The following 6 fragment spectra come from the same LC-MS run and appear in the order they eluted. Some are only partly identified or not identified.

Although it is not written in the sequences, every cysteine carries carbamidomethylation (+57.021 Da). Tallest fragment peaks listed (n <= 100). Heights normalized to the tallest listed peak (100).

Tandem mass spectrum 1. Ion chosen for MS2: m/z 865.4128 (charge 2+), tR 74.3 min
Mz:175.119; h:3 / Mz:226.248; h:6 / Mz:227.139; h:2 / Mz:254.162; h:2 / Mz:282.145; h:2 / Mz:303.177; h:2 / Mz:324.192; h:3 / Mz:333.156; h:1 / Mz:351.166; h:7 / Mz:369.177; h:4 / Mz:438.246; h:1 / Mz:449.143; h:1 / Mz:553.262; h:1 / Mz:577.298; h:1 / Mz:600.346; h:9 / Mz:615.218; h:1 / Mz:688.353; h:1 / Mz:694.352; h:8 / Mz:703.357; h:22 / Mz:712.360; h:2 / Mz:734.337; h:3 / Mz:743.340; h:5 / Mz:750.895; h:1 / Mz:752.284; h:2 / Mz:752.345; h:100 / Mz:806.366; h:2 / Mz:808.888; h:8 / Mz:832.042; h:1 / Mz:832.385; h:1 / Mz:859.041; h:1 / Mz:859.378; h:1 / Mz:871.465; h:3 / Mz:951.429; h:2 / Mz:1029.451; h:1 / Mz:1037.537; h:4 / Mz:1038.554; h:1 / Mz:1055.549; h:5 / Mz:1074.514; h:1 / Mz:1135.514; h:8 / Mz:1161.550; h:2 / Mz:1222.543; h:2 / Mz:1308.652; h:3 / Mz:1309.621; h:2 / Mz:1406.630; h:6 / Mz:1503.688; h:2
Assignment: [Acetyl]-ALPPSS[Phospho]PSPSSPSLQR 0.50; [Acetyl]-ALPPSSPSPSS[Phospho]PSLQR 0.25; [Acetyl]-ALPPSSPS[Phospho]PSSPSLQR 0.15; [Acetyl]-ALPPSSPSPS[Phospho]SPSLQR 0.05
Precursor neutral mass: 1728.811 Da
Assigned peaks for the leading candidate: 175.119 [y1]; 227.139 [b2]; 282.145 [int PPS]; 303.177 [y2]; 324.192 [b3]; 369.177 [int PSPS]; 449.143 [int PPSS[Phospho]]; 553.262 [int PSPSSP]; 577.298 [b6-H3PO4]; 600.346 [y5]; 703.357 [y14-H3PO4++]; 743.340 [y14-H2O++]; 752.345 [y14++]; 808.888 [y15++]; 871.465 [y8]; 1037.537 [y10-H2O]; 1055.549 [y10]; 1222.543 [y11]; 1308.652 [y13-H3PO4]; 1406.630 [y13]; 1503.688 [y14]

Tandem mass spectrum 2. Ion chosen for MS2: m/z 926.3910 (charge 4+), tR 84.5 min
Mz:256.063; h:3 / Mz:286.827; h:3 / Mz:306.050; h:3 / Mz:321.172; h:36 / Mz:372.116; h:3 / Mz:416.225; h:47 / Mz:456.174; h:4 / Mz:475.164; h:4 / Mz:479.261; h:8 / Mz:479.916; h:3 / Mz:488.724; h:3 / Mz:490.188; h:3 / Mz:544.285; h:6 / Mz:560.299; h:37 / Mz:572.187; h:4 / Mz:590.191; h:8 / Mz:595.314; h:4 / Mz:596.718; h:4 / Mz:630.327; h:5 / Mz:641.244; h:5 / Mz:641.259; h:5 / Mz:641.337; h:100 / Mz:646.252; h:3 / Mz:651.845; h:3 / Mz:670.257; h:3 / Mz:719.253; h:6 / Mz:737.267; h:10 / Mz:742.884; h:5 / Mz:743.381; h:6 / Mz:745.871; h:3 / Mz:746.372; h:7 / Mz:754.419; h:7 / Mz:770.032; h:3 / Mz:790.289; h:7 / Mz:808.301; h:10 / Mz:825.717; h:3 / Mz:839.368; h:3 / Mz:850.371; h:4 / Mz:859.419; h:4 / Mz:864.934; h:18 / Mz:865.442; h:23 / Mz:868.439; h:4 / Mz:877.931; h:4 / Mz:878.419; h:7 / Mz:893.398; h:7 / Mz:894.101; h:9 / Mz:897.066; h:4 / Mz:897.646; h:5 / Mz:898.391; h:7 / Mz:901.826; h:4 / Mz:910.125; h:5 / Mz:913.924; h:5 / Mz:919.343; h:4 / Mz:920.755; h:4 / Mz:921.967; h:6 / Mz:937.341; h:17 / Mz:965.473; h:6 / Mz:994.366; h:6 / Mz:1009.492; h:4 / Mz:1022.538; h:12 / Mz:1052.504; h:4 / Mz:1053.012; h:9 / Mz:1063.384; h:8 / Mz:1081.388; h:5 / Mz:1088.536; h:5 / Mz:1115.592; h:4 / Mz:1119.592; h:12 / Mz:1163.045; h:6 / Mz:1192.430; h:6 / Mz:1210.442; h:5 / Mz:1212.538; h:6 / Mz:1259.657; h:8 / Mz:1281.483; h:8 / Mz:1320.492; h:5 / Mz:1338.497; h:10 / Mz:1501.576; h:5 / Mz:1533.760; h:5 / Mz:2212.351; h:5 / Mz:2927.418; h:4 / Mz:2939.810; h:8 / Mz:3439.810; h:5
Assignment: TEDEDFAEGSEAGYSSSNPVDSAAS[Phospho]PPGNIPQPSGR 0.99
Backbone bonds with an ion: 18 of 35 | Precursor neutral mass: 3701.535 Da
Assigned peaks: 321.172 [y6++]; 416.225 [y4]; 475.164 [b4]; 479.261 [int PPGNI]; 544.285 [y5]; 560.299 [y11++]; 572.187 [b5-H2O]; 590.191 [b5]; 630.327 [y13-H3PO4++]; 641.337 [y6]; 719.253 [b6-H2O]; 737.267 [b6]; 754.419 [y7]; 790.289 [b7-H2O]; 808.301 [b7]; 864.934 [y18-H3PO4++]; 865.442 [y18-H3PO4++ isotope]; 913.924 [y18++]; 919.343 [b8-H2O]; 921.967 [y19-H3PO4++]; 937.341 [b8]; 965.473 [y20-H3PO4++]; 994.366 [b9]; 1022.538 [y10]; 1052.504 [y22-H3PO4++]; 1053.012 [y22-H3PO4++ isotope]; 1063.384 [b10-H2O]; 1081.388 [b10]; 1119.592 [y11]; 1192.430 [b11-H2O]; 1210.442 [b11]; 1259.657 [y13-H3PO4]; 1281.483 [b12]; 1320.492 [b13-H2O]; 1338.497 [b13]; 1501.576 [b14]

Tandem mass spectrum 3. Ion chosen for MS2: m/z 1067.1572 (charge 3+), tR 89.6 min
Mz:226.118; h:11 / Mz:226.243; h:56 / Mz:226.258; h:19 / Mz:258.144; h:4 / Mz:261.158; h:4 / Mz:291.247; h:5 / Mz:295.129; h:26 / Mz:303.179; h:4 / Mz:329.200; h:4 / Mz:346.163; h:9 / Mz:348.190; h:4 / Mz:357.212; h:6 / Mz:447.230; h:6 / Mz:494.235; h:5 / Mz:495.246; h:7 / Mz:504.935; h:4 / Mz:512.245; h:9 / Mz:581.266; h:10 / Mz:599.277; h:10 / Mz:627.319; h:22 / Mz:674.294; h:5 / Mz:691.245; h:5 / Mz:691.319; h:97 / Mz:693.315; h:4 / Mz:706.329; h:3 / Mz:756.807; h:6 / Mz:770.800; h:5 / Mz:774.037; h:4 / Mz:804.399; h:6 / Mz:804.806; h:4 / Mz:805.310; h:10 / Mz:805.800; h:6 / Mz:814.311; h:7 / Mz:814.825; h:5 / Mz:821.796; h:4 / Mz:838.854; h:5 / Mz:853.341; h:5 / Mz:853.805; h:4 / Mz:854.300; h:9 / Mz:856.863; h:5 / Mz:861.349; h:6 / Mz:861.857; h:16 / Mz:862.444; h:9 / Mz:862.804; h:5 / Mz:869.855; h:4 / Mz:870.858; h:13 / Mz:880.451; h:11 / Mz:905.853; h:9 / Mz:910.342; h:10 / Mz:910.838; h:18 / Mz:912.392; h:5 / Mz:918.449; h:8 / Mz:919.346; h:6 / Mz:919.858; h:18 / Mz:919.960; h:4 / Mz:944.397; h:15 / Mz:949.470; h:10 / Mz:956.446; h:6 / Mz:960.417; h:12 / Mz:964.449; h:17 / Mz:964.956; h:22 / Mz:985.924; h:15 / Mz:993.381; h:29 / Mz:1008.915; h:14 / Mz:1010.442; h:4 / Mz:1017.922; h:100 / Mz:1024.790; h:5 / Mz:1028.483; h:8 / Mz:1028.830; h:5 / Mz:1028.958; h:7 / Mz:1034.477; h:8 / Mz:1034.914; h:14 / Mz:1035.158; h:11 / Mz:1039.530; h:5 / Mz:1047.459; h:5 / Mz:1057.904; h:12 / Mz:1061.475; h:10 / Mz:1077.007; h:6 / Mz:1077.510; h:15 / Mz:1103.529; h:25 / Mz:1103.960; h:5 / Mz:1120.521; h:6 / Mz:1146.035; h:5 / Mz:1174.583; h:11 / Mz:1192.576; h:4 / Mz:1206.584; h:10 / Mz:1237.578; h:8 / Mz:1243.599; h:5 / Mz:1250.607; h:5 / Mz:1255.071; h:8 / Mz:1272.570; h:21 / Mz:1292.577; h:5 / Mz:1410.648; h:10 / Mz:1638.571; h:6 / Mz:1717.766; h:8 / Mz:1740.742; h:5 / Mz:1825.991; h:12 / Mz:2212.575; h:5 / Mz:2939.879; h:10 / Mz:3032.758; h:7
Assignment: HSSSIS[Phospho]PALSPQPLGSYGSYGQNIPM[Oxidation]GSQR 0.50; HSSSISPALS[Phospho]PQPLGSYGSYGQNIPM[Oxidation]GSQR 0.40
Precursor neutral mass: 3198.450 Da
Assigned peaks for the leading candidate: 258.144 [int LGS]; 303.179 [y2]; 346.163 [y6++]; 447.230 [y4]; 494.235 [b5-H2O]; 512.245 [b5]; 581.266 [b6-H3PO4]; 627.319 [y6-CH4SO]; 674.294 [y6-NH3]; 691.319 [y6]; 804.399 [y7]; 862.444 [b9-H3PO4]; 918.449 [y8]; 949.470 [b10-H3PO4]; 960.417 [b9]; 964.449 [y18++]; 964.956 [y18++ isotope]; 1028.483 [y19++]; 1039.530 [y10-CH4SO]; 1047.459 [b10]; 1061.475 [precursor-NH3+++]; 1077.007 [y20++]; 1103.529 [y10]; 1120.521 [y21++]; 1174.583 [b12-H3PO4]; 1255.071 [b24++]; 1272.570 [b12]; 1410.648 [y13]; 1717.766 [y16]

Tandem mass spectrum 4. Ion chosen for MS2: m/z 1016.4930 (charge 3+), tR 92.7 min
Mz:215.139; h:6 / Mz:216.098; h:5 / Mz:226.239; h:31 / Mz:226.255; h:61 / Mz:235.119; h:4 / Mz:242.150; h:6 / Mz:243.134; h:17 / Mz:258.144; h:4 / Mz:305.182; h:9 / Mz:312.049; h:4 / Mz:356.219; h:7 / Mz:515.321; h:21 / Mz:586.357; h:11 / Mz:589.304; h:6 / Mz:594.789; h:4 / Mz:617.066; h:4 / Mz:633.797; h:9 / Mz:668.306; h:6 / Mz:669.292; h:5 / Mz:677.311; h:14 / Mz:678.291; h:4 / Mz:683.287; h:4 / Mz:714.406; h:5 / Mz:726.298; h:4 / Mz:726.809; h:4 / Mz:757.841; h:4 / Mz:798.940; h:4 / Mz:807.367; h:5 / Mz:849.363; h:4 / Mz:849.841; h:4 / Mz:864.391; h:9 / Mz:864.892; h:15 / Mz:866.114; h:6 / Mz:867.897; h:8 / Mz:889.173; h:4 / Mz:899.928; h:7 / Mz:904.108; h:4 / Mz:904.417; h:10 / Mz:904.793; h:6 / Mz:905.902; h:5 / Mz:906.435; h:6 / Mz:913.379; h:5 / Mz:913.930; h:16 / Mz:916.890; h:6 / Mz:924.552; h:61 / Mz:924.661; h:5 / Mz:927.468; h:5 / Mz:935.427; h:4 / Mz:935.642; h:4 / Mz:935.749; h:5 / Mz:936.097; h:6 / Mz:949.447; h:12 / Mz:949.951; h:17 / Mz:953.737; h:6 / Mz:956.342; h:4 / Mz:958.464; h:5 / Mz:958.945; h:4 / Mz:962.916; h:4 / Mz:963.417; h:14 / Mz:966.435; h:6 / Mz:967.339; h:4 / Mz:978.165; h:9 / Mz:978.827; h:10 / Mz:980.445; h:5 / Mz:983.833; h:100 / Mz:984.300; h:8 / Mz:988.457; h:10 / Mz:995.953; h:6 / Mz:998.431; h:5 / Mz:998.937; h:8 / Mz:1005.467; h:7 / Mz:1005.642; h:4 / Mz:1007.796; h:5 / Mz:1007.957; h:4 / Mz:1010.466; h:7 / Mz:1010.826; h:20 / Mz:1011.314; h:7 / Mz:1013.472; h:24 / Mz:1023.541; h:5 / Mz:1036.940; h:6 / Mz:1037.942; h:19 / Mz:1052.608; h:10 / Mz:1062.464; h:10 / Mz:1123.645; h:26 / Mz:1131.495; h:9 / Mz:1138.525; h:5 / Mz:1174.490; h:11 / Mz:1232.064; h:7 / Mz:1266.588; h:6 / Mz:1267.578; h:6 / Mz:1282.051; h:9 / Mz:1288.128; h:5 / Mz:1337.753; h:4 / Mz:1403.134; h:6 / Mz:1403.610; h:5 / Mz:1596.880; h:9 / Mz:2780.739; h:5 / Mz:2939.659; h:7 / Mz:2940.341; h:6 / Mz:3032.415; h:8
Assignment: VASDT[Phospho]YREPHQSPYNVAQPLQAPIGTK 0.65; VAS[Phospho]DTYREPHQSPYNVAQPLQAPIGTK 0.30
Precursor neutral mass: 3046.457 Da
Assigned peaks for the leading candidate: 216.098 [int QS]; 235.119 [int PH]; 242.150 [int LQ]; 258.144 [b3]; 305.182 [y3]; 515.321 [y5]; 586.357 [y6]; 633.797 [b11-H3PO4++]; 677.311 [b12-H3PO4++]; 714.406 [y7]; 726.298 [b12++]; 798.940 [y15++]; 807.367 [b14-H3PO4++]; 864.391 [b15-H3PO4++]; 864.892 [b15-H3PO4++ isotope]; 904.417 [b8-H3PO4]; 913.379 [b15++]; 913.930 [b16-H3PO4++]; 924.552 [y9]; 949.447 [b17-H3PO4++]; 949.951 [b17-H3PO4++ isotope]; 962.916 [b16++]; 983.833 [precursor-H3PO4+++]; 998.431 [b17++]; 998.937 [b17++ isotope]; 1010.826 [precursor-NH3+++]; 1013.472 [b18-H3PO4++]; 1023.541 [y19++]; 1052.608 [y10]; 1062.464 [b18++]; 1123.645 [y11]; 1138.525 [b10-H3PO4]; 1266.588 [b11-H3PO4]; 1596.880 [y15]

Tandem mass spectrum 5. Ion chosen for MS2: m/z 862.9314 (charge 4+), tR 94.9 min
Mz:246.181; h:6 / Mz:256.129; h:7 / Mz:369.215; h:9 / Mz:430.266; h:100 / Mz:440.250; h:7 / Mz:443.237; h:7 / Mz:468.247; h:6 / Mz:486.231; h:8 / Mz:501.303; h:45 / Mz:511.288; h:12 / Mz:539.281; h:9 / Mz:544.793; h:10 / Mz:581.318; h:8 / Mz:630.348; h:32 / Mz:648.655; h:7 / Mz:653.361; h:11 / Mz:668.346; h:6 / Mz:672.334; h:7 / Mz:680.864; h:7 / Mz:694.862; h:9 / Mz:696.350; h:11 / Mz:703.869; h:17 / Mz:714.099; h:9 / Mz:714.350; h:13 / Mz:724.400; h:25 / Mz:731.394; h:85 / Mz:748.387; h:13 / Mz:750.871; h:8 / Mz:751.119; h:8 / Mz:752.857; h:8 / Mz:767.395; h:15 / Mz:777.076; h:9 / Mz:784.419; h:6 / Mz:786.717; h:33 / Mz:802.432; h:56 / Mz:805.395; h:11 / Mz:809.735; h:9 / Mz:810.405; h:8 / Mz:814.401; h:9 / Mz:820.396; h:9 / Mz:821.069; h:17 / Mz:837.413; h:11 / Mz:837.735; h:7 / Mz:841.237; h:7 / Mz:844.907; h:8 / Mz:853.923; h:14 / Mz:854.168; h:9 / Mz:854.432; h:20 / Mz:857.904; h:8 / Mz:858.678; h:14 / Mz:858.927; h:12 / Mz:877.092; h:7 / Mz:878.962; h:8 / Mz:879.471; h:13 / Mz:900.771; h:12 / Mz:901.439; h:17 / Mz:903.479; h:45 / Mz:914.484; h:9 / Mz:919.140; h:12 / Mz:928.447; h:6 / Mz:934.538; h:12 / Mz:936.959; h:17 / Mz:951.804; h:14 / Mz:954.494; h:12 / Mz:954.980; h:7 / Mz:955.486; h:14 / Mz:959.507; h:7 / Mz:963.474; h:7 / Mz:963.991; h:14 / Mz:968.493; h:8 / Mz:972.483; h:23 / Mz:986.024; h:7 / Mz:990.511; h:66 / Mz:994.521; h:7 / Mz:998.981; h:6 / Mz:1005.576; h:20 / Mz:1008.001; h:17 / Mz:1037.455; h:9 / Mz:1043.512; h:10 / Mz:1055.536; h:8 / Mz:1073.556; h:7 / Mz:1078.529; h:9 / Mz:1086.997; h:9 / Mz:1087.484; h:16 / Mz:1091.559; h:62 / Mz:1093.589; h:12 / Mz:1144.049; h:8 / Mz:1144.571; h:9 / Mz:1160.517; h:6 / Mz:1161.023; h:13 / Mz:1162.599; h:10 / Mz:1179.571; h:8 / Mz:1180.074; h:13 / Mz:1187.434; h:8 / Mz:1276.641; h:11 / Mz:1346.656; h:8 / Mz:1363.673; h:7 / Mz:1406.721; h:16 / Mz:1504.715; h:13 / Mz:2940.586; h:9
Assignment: GKPLEQAPLAS[Phospho]SSSAPSLAAAASNATSTATEAPSVK 0.55; GKPLEQAPLASS[Phospho]SSAPSLAAAASNATSTATEAPSVK 0.35; GKPLEQAPLASSS[Phospho]SAPSLAAAASNATSTATEAPSVK 0.05
Precursor neutral mass: 3447.696 Da
Assigned peaks for the leading candidate: 246.181 [y2]; 256.129 [int SAP]; 369.215 [int APSL]; 430.266 [y4]; 440.250 [int PSLAA]; 443.237 [y9-H2O++]; 468.247 [int PLEQ]; 501.303 [y5]; 511.288 [int PSLAAA]; 539.281 [int PLEQA]; 581.318 [b12-H3PO4++]; 630.348 [y6]; 653.361 [b6]; 668.346 [b14-H3PO4++]; 703.869 [b15-H3PO4++]; 724.400 [b7]; 731.394 [y7]; 752.857 [b15++]; 784.419 [y8-H2O]; 802.432 [y8]; 844.907 [b17++]; 858.678 [precursor-NH3++++]; 858.927 [precursor-NH3++++ isotope]; 901.439 [b18++]; 903.479 [y9]; 928.447 [b19-NH3++]; 934.538 [b9]; 936.959 [b19++]; 963.474 [b20-H2O++]; 963.991 [y21-H2O++]; 972.483 [b20++]; 990.511 [y10]; 994.521 [b22-H3PO4++]; 1005.576 [b10]; 1008.001 [b21++]; 1043.512 [b22++]; 1073.556 [y11-H2O]; 1078.529 [b23-NH3++]; 1091.559 [y11]; 1144.049 [b24++]; 1162.599 [y12]; 1179.571 [b25++]; 1180.074 [b25++ isotope]; 1276.641 [y13]; 1363.673 [y14]; 1406.721 [b15-H3PO4]; 1504.715 [b15]

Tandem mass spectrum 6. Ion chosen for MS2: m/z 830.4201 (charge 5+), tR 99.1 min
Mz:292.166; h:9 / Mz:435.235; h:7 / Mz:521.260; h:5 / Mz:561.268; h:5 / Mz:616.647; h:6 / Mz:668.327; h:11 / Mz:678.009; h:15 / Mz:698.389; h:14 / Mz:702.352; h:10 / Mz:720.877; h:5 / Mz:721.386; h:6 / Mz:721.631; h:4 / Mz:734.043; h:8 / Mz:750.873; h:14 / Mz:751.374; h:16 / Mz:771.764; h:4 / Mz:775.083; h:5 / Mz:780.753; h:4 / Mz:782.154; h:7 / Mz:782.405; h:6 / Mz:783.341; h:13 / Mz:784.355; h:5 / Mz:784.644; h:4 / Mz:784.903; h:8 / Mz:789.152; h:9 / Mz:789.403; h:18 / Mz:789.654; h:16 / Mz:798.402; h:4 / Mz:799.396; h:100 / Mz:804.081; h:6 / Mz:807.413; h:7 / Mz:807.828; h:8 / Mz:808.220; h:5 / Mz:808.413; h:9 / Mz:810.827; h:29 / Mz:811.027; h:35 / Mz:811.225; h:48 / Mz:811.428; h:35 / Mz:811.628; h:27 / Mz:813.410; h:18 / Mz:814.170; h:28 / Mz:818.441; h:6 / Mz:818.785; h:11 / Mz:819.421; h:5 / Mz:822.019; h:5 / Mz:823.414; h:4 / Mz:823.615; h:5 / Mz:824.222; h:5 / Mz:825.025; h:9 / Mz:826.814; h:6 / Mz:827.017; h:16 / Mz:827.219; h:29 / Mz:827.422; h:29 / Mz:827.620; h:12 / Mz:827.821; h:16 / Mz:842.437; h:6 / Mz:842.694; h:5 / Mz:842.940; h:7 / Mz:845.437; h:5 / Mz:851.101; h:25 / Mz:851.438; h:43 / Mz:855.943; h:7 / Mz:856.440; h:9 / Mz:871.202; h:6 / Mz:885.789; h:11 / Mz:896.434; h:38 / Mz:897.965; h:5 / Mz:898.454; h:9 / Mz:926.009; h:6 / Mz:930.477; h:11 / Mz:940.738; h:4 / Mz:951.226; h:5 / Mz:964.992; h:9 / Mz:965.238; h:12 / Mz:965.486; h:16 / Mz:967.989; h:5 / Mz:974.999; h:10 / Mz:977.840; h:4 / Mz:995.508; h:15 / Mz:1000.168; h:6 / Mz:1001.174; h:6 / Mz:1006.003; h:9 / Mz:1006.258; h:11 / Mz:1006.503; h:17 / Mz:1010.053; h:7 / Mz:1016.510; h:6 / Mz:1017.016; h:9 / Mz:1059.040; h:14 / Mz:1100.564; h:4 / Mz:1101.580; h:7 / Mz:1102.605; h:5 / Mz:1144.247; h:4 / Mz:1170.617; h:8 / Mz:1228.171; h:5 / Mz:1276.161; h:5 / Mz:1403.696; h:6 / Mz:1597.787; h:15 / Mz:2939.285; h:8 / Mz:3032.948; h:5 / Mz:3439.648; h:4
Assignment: KYGPDGTVVALS[Phospho]PKPISSAPAPSHLPPPSSHVIDFSASEK 0.50; KYGPDGT[Phospho]VVALSPKPISSAPAPSHLPPPSSHVIDFSASEK 0.35
Precursor neutral mass: 4147.064 Da
Assigned peaks for the leading candidate: 292.166 [b2]; 435.235 [int PSHL]; 521.260 [y5]; 561.268 [b5]; 616.647 [y17+++]; 668.327 [y6]; 678.009 [y19+++]; 698.389 [b14-H3PO4++]; 702.352 [y13++]; 734.043 [y21+++]; 750.873 [y14++]; 751.374 [y14++ isotope]; 783.341 [y7]; 799.396 [y15++]; 810.827 [precursor-H3PO4^5]; 811.027 [precursor-H3PO4^5 isotope]; 811.225 [precursor-H3PO4^5 2nd isotope]; 811.428 [precursor-H3PO4^5 3rd isotope]; 813.410 [b24+++]; 826.814 [precursor-H2O^5]; 827.017 [precursor-NH3^5]; 827.219 [precursor-NH3^5 isotope]; 827.422 [precursor-NH3^5 2nd isotope]; 827.620 [precursor-NH3^5 3rd isotope]; 851.101 [b25+++]; 851.438 [b25+++ isotope]; 855.943 [y16++]; 856.440 [y16++ isotope]; 885.789 [y26+++]; 896.434 [y8]; 926.009 [b19-H3PO4++]; 930.477 [b18-H2O++]; 967.989 [y18++]; 974.999 [b19++]; 995.508 [y9]; 1010.053 [b21-H3PO4++]; 1016.510 [y19++]; 1017.016 [y19++ isotope]; 1059.040 [b21++]; 1100.564 [y21++]; 1101.580 [b11]; 1170.617 [b12-H3PO4]; 1276.161 [b25++]; 1403.696 [y13]; 1597.787 [y15]

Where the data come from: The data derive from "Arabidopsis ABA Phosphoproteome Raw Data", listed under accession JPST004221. The origin of the sample is Arabidopsis thaliana. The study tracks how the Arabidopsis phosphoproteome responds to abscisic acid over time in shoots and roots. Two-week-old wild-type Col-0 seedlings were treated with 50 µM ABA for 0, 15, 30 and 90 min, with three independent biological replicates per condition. Experimental condition: strain: Col-0; genotype: wild type; material: root; treatment: abscisic acid (ABA); dose: 50 µM; time: 0 min; extract: phosphopeptide enrichment (HAMMOC). The enzyme used for digestion was trypsin. Spectra were acquired by HCD fragmentation; the instrument was Q Exactive.